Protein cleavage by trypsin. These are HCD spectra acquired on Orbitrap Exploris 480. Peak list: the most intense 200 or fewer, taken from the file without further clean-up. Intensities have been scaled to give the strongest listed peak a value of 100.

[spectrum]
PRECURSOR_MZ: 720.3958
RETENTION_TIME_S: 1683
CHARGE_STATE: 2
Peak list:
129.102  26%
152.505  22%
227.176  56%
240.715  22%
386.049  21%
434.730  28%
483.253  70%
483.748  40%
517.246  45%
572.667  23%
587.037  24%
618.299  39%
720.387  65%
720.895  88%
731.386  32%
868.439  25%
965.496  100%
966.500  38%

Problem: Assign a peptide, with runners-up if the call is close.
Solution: LLFTPHLTPMNR (prob. 99%)

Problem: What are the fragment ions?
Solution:
- 965.496: y8
- 483.253: y8^2
- 227.176: b2
- 517.246: y4
- 618.299: y5
- 966.500: y8 isotope
- 731.386: y6
- 434.730: y7^2
- 868.439: y7

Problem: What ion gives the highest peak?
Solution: m/z 965.496 represents y8, namely the last 8 residues (PHLTPMNR), charge 1+.

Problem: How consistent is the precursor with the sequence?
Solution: Calculated m/z 720.3950 implies an error of +1.1 ppm.